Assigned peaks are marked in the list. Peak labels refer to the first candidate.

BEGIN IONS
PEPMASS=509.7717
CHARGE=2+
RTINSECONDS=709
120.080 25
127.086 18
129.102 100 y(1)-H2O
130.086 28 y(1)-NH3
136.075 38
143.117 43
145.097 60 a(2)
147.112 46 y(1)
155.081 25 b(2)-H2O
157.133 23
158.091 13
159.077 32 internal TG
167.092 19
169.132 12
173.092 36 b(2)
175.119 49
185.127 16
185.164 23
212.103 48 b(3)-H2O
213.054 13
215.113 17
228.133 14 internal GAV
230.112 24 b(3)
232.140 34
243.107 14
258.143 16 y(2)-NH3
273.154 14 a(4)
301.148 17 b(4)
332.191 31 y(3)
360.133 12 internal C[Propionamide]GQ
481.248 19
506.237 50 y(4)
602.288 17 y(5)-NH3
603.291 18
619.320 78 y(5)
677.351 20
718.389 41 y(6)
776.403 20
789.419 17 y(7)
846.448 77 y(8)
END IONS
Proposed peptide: ATGAVLC[Propionamide]GQK - 90%
PTMs: propionamide on C7 | Precursor error: +1.1 ppm | Intensity explained: 64% | Backbone bonds with an ion: 7 of 9 | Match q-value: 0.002 | Protein match: F9L1.8 protein (FNRL, Q9XI55) | Species: Arabidopsis thaliana | Observed mass: 1017.529 Da | Order not fixed by the main ion series: A1-T2, G8-Q9

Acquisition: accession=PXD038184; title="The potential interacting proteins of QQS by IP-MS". The specimen is from Arabidopsis thaliana. Sample details: material: anthers; time: flower stage 12-15; extract: immunoprecipitate. Proteins were cut into peptides with trypsin. Setup: LTQ, HCD.